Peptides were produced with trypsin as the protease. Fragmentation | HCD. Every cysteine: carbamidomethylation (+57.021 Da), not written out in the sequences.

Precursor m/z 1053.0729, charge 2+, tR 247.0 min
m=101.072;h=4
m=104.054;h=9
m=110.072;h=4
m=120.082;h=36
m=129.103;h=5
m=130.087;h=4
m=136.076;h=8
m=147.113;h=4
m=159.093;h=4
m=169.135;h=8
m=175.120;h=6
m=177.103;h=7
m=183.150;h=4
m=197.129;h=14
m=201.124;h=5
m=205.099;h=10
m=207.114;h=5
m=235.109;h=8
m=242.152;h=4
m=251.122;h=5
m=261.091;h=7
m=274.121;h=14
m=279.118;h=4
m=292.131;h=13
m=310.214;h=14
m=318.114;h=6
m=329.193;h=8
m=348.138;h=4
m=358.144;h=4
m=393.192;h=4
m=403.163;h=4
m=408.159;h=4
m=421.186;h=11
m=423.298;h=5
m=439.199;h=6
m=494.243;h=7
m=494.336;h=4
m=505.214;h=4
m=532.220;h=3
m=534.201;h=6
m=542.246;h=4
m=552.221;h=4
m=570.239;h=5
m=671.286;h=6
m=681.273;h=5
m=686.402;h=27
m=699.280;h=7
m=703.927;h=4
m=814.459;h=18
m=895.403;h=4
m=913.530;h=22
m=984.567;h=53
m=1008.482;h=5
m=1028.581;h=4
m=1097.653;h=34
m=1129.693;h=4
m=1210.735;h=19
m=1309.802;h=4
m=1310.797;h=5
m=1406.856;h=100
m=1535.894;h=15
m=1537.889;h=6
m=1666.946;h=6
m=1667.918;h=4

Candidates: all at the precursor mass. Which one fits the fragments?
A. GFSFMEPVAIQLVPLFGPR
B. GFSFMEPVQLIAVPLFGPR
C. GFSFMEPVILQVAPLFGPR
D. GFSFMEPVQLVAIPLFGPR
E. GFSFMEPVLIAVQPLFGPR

E fits best. Match counts for b and y ions: 15 for A, 15 for B, 18 for C, 15 for D and 20 for E.

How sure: 99%
Interpreted peaks: {"y1": 175.120, "y3": 329.193, "y6": 686.402, "y7": 814.459, "y8": 913.530, "y9": 984.567, "y10": 1097.653, "y11": 1210.735, "y12": 1309.802, "y13": 1406.856, "y13^2": 703.927, "y14": 1535.894, "y15": 1666.946, "b2": 205.099, "b3": 292.131, "b4": 439.199, "b5": 570.239, "b6": 699.280, "b8": 895.403, "b9": 1008.482, "b3-H2O": 274.121, "b4-H2O": 421.186, "b5-H2O": 552.221, "b6-H2O": 681.273, "a2": 177.103, "a5": 542.246, "a6": 671.286, "int. PV-CO": 169.135, "int. PV": 197.129, "int. FS-CO": 207.114, "int. FS": 235.109, "int. FM-CO": 251.122, "int. ME": 261.091, "int. FM": 279.118, "int. PVL": 310.214, "int. MEP": 358.144, "int. FME": 408.159, "int. PVLI": 423.298, "int. PVLIA": 494.336, "int. FMEP": 505.214, "imm. Q": 101.072, "imm. M": 104.054, "imm. F": 120.082, "y12 isotope": 1310.797}